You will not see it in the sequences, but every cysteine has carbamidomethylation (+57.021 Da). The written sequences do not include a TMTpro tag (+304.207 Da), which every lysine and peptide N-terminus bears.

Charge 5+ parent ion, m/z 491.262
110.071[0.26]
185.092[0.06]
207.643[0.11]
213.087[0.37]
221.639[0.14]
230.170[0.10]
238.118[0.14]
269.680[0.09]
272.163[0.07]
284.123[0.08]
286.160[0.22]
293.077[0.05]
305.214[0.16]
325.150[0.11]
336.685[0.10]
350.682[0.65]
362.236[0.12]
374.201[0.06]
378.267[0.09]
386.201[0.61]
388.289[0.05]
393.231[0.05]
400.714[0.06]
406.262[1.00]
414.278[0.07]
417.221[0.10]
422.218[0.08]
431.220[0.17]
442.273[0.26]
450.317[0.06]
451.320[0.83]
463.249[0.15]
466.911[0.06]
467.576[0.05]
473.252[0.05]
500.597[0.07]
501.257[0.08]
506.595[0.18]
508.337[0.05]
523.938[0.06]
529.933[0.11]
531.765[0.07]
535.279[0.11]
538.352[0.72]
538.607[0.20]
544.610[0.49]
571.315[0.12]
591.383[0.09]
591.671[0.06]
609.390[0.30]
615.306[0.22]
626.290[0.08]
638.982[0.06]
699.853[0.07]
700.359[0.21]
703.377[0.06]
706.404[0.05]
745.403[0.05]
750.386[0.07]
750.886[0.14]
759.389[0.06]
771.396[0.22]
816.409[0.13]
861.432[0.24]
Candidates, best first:
* HEEAPGHRPTTNPN(+0.98)ASK [80%]
* HEEAPGHRPTTN(+0.98)PNASK [15%]
Taxon: Homo sapiens
Peak assignments (top candidate):
| m/z | ion |
|---|---|
| 451.320 | y(1) |
| 538.352 | y(2) |
| 269.680 | y(2)(2+) |
| 609.390 | y(3) |
| 442.273 | b(1) |
| 221.639 | b(1)(2+) |
| 571.315 | b(2) |
| 286.160 | b(2)(2+) |
| 700.359 | b(3) |
| 350.682 | b(3)(2+) |
| 771.396 | b(4) |
| 386.201 | b(4)(2+) |
| 531.765 | b(7)(2+) |
| 759.389 | b(11)(2+) |
| 506.595 | b(11)(3+) |
| 816.409 | b(12)(2+) |
| 544.610 | b(12)(3+) |
| 615.306 | b(14)(3+) |
| 638.982 | b(15)(3+) |
| 591.383 | y(3)-H2O |
| 706.404 | y(4)-H2O |
| 699.853 | b(10)-H2O(2+) |
| 750.386 | b(11)-H2O(2+) |
| 750.886 | b(11)-NH3(2+) |
| 414.278 | a(1) |
| 185.092 | internal-PN(+0.98)-CO |
| 213.087 | internal-PN(+0.98) |
| 284.123 | internal-PN(+0.98)A |
| 110.071 | Imm-H |
| 305.214 | cleaved tag |

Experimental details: Source species: Homo sapiens. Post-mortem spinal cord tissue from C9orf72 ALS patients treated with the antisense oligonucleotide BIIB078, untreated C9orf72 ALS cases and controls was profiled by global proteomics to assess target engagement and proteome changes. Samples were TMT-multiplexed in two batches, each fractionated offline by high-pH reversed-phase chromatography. Sample conditions: run type: fraction series; material: spinal cord tissue; extract: high-pH reversed-phase peptide fraction; fraction: 54. For digestion, trypsin was used. Instrument = Orbitrap Astral; fragmentation = HCD.